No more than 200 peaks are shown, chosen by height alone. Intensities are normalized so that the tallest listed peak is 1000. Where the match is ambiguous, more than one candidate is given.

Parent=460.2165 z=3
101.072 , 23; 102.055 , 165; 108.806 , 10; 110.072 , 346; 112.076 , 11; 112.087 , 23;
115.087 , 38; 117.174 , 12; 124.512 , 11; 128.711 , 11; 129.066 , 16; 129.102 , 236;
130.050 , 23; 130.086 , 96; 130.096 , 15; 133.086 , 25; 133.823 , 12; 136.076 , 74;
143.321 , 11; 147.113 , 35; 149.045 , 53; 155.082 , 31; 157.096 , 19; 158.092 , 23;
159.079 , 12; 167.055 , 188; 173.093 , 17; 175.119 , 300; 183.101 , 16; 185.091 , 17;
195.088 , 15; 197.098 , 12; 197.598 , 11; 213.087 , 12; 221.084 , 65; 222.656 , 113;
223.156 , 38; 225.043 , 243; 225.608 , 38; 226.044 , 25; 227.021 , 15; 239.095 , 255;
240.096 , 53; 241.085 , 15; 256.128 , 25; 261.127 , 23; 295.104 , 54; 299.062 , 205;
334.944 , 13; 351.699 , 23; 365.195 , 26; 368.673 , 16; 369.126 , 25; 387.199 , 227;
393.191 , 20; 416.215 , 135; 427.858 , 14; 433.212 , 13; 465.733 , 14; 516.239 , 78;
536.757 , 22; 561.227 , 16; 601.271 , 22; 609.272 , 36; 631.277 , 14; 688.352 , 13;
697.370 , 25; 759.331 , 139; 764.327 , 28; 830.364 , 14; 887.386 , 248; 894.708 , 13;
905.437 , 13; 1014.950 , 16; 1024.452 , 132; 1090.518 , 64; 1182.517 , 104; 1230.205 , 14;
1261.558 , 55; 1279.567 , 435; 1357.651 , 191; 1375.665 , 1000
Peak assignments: {"175.12": "y1", "387.20": "y3", "516.24": "y4", "759.33": "y7", "830.36": "y8", "887.39": "y9", "1024.45": "y10", "1182.52": "y12", "1279.57": "y13", "158.09": "y1-NH3", "1261.56": "y13-H2O", "631.28": "y13-H2O 2+", "256.13": "internal PGT", "393.19": "internal PGTH", "102.06": "imm. E", "110.07": "imm. H", "112.09": "imm. R-NH3"}
Potential peptides: {"VPGTHGAGGEEPDR": "99%"}
Formula: C56H87N19O22
Error: +0.3 ppm
Share of listed intensity explained: 37%
Source protein: Paraflagellar rod protein, putative (28H13.515, Q586U8)
Protein's organism: Trypanosoma brucei
Observed mass: 1377.628 Da

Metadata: Sampled organism(s): Trypanosoma brucei. Conditions of this sample: material: cells; time: bloodstream form. Enzyme used for proteolysis: trypsin. Data were collected on Q Exactive. Fragment peaks have been charge-reduced to 1+ wherever their charge could be determined.